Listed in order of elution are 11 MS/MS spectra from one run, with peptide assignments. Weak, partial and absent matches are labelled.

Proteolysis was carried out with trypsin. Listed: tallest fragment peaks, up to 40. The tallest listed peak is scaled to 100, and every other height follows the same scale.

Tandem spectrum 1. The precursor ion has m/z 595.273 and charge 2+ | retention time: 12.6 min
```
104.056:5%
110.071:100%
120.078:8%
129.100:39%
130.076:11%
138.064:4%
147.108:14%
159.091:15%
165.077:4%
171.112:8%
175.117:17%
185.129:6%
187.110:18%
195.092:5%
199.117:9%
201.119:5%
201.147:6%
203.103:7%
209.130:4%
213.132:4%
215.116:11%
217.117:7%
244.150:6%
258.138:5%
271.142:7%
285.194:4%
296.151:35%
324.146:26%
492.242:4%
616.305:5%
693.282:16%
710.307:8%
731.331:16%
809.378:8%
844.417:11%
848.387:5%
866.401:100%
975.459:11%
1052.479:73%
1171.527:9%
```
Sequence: HWGVW(diox)TSER
Est. probability: 90%
Calculated monoisotopic mass: 1188.5312 Da; Measured neutral mass: 1188.531 Da
Ion assignments: 175.117 = y1; 492.242 = y4; 710.307 = y5; 809.378 = y6; 866.401 = y7; 1052.479 = y8; 324.146 = b2; 693.282 = y5-NH3; 848.387 = y7-H2O; 296.151 = a2; 110.071 = imm H; 159.091 = imm W

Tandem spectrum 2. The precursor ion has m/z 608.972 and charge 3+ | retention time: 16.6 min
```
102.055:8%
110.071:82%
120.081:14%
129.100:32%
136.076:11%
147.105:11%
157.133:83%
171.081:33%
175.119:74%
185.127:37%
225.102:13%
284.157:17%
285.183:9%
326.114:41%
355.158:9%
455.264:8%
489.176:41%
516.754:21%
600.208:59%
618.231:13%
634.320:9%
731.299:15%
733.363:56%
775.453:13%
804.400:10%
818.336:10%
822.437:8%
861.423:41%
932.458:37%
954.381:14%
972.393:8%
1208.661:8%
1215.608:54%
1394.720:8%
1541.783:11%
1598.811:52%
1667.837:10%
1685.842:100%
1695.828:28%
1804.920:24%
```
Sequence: HSGFGENYRPQIYVR at M+2
Est. probability: 99%
Calculated monoisotopic mass: 1821.8911 Da; Measured neutral mass: 1823.894 Da (M+2 peak)
Ion assignments: 175.119 = y1; 775.453 = y6; 1208.661 = y9; 1394.720 = y11; 1541.783 = y12; 1598.811 = y13; 1685.842 = y14; 225.102 = b2; 1667.837 = y14-H2O; 102.055 = imm E; 110.071 = imm H; 120.081 = imm F; 136.076 = imm Y

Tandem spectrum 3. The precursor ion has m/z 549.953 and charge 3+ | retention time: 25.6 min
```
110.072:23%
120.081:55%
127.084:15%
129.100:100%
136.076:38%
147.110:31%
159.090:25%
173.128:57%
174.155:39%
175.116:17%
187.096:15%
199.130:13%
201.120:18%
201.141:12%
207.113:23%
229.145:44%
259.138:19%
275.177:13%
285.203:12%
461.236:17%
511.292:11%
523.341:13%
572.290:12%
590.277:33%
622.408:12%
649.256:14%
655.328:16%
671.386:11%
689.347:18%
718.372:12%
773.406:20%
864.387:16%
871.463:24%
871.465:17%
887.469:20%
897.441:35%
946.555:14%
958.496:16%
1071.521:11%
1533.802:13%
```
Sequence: KVWASVTDAVEGEAGK at M+1
Est. probability: 90%
Calculated monoisotopic mass: 1645.8312 Da; Measured neutral mass: 1646.837 Da (M+1 peak)
Ion assignments: 147.110 = y1; 461.236 = y5; 590.277 = y6; 689.347 = y7; 671.386 = b6; 887.469 = b8; 958.496 = b9; 159.090 = imm W

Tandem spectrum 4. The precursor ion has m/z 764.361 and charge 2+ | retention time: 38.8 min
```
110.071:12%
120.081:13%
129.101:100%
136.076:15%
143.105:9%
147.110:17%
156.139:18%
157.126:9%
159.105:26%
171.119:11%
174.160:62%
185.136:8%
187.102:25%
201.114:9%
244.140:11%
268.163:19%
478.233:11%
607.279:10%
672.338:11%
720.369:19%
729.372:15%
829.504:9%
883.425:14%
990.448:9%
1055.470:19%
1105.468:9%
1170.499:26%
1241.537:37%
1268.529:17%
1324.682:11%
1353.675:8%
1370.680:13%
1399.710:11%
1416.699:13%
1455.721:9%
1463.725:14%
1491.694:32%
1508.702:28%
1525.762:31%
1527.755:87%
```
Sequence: VSVADGDYLEAMEK at M+1
Est. probability: 99%
Calculated monoisotopic mass: 1525.6970 Da; Measured neutral mass: 1526.707 Da (M+1 peak)
Ion assignments: 147.110 = y1; 478.233 = y4; 607.279 = y5; 720.369 = y6; 883.425 = y7; 1055.470 = y9; 1170.499 = y10; 1241.537 = y11; 129.101 = y1-H2O; 268.163 = b3-H2O; 136.076 = imm Y

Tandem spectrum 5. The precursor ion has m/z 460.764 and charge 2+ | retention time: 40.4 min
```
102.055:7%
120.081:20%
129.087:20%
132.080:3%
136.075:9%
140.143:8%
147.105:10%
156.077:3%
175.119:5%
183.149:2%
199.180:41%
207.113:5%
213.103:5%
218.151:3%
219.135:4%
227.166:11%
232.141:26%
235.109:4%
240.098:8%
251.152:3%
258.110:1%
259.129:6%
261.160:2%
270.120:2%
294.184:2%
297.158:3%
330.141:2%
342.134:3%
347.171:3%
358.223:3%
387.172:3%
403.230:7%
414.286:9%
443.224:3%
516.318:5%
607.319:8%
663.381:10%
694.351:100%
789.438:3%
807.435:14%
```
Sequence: IISFLDGR
Est. probability: 99%
Calculated monoisotopic mass: 919.5127 Da; Measured neutral mass: 919.513 Da
Ion assignments: 175.119 = y1; 232.141 = y2; 347.171 = y3; 607.319 = y5; 694.351 = y6; 807.435 = y7; 330.141 = y3-NH3; 443.224 = y4-NH3; 199.180 = a2; 207.113 = internal-SF-CO; 235.109 = internal-SF; 261.160 = internal-FL; 120.081 = imm F

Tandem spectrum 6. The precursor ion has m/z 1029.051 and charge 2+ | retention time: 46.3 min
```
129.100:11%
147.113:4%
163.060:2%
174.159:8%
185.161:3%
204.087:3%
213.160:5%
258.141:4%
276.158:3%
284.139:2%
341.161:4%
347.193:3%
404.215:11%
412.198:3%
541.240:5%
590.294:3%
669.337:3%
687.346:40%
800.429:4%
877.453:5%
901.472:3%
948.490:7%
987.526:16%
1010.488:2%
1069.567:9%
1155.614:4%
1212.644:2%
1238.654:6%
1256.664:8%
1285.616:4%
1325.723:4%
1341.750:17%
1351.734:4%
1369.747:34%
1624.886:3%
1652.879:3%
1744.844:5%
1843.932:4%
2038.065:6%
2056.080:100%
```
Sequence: VLVFQERDPATLPWGAEK at M+1
Est. probability: 99%
Calculated monoisotopic mass: 2055.0789 Da; Measured neutral mass: 2056.087 Da (M+1 peak)
Ion assignments: 147.113 = y1; 276.158 = y2; 347.193 = y3; 404.215 = y4; 590.294 = y5; 687.346 = y6; 800.429 = y7; 901.472 = y8; 1069.567 = y10; 1843.932 = y16; 213.160 = b2; 987.526 = b8; 1155.614 = b10; 1256.664 = b11; 1369.747 = b12; 1652.879 = b14; 258.141 = y2-H2O; 669.337 = y6-H2O; 1238.654 = b11-H2O; 1351.734 = b12-H2O; 1341.750 = a12; 1624.886 = a14; 2056.080 = parent; 284.139 = internal-PW; 341.161 = internal-PWG; 412.198 = internal-PWGA; 541.240 = internal-PWGAE

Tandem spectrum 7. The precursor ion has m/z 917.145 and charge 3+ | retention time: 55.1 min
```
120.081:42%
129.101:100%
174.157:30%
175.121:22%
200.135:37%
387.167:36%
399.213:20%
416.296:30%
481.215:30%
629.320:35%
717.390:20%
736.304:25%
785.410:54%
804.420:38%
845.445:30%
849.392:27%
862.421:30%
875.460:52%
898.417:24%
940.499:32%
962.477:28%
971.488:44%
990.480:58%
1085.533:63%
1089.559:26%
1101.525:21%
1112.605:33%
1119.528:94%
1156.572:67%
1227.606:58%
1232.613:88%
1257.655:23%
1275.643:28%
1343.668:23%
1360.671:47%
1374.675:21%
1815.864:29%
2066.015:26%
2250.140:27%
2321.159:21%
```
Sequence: AKVEAALADAFSTLQIEDASADDLRK at M+1
Est. probability: 99%
Calculated monoisotopic mass: 2747.3978 Da; Measured neutral mass: 2748.413 Da (M+1 peak)
Ion assignments: 416.296 = y3; 717.390 = y6; 804.420 = y7; 875.460 = y8; 990.480 = y9; 1119.528 = y10; 1232.613 = y11; 1360.671 = y12; 2066.015 = y19; 2250.140 = y21; 2321.159 = y22; 200.135 = b2; 940.499 = b10; 1275.643 = b13; 129.101 = y1-H2O; 629.320 = y5-NH3; 1101.525 = y10-H2O; 1343.668 = y12-NH3; 1257.655 = b13-H2O; 120.081 = imm F

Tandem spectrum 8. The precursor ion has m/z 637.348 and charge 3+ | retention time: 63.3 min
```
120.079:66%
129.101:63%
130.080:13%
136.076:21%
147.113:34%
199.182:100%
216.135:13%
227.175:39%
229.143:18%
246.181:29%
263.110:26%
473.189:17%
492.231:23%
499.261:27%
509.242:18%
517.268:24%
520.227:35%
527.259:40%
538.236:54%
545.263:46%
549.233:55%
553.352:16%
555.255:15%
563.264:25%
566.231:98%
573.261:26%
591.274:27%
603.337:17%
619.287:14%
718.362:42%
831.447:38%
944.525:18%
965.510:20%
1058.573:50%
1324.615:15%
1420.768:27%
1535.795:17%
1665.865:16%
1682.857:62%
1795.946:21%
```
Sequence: ILFDFSKNLIDDEIVK at M+1
Est. probability: 99%
Calculated monoisotopic mass: 1908.0244 Da; Measured neutral mass: 1909.022 Da (M+1 peak)
Ion assignments: 147.113 = y1; 246.181 = y2; 603.337 = y5; 718.362 = y6; 831.447 = y7; 944.525 = y8; 1058.573 = y9; 1420.768 = y12; 1535.795 = y13; 1682.857 = y14; 1795.946 = y15; 227.175 = b2; 965.510 = b8; 129.101 = y1-H2O; 199.182 = a2; 216.135 = internal-SK; 473.189 = internal-IDDE; 120.079 = imm F

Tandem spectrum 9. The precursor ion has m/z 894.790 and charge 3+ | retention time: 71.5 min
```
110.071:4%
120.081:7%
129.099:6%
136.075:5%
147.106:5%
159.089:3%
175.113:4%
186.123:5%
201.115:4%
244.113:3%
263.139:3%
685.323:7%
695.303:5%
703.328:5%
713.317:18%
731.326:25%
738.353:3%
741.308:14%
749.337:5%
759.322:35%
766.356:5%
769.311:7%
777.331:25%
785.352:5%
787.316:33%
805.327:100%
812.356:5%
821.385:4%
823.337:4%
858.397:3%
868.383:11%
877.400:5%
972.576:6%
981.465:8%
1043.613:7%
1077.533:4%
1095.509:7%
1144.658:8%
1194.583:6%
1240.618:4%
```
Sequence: DLSHSNDVLNVDTQTAELVNSLGLK
Est. probability: 90%
Calculated monoisotopic mass: 2681.3508 Da; Measured neutral mass: 2681.348 Da
Ion assignments: 972.576 = y9; 1043.613 = y10; 1144.658 = y11; 769.311 = b7; 868.383 = b8; 981.465 = b9; 1095.509 = b10; 1194.583 = b11; 110.071 = imm H

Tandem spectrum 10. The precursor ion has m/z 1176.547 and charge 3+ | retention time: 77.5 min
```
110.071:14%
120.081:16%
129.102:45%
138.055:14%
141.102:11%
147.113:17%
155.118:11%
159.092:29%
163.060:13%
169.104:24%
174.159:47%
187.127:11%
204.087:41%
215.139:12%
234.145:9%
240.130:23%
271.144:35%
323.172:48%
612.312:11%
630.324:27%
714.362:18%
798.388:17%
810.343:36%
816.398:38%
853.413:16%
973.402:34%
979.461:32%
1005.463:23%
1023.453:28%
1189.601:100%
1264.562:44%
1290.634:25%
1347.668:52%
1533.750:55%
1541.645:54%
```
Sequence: unassigned
Measured neutral mass: 3526.619 Da

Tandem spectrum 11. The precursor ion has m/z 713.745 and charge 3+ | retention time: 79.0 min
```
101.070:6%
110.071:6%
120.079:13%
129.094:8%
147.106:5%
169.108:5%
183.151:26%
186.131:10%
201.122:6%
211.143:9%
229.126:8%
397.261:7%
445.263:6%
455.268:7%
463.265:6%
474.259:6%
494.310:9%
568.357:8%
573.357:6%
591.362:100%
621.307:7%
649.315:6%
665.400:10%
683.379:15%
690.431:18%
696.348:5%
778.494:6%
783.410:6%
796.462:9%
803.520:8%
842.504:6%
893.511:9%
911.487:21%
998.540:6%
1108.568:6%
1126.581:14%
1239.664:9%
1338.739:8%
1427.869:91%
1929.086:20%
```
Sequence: PIPPFLLDLDSQLVPPHLK
Est. probability: 99%
Calculated monoisotopic mass: 2138.2140 Da; Measured neutral mass: 2138.213 Da
Ion assignments: 397.261 = y3; 494.310 = y4; 591.362 = y5; 690.431 = y6; 803.520 = y7; 1929.086 = y17; 211.143 = b2; 665.400 = b6; 778.494 = b7; 893.511 = b8; 183.151 = a2; 455.268 = internal-IPPF; 683.379 = internal-PPFLLD; 101.070 = imm Q; 110.071 = imm H; 120.079 = imm F